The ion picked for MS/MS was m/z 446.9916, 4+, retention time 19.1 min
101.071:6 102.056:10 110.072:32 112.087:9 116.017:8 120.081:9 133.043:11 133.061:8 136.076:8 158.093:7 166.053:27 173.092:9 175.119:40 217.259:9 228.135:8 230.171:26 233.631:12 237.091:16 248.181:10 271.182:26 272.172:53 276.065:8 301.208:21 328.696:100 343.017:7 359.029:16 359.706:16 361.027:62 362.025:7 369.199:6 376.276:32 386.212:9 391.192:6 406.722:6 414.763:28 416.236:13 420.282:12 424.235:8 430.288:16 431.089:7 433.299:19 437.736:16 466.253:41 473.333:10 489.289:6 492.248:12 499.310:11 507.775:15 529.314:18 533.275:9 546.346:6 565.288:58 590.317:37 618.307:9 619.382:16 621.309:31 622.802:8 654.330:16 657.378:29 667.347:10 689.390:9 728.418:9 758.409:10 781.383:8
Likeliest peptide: [TMT6plex]-ESSLRPDDDRIPR (very high, 99%)
Mods: a TMT 6/10/11-plex tag on the N-terminus
Elemental formula: C71[13C]4H126N23[15N]O26
Precursor error: -0.4 ppm
Matched intensity: 34%
Cleavages seen: 7 of 12
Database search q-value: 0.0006
Observed mass: 1783.937 Da
Order not shown by the fragments: E1-S3, L4-R5, P6-D7, R10-I11
Fragment assignments: 328.696 [y5^2], 565.288 [b8^2], 272.172 [y2], 175.119 [y1], 271.182 [y4^2], 230.171 [cleaved tag], 507.775 [b7^2], 492.248 [y8^2], 102.056 [immonium E], 386.212 [y6^2], 533.275 [b3], 112.087 [immonium R-NH3], 622.802 [b9^2], 158.093 [y1-NH3]

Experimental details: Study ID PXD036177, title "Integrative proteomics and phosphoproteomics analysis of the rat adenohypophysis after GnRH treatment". The sample was taken from Rattus norvegicus. Recorded for this sample: material: adenohypophysis; multiplexed conditions: negative control and GnRH (gonadorelin) treated. Proteins were proteolysed with trypsin. Instrument: Q Exactive HF; fragmentation: HCD.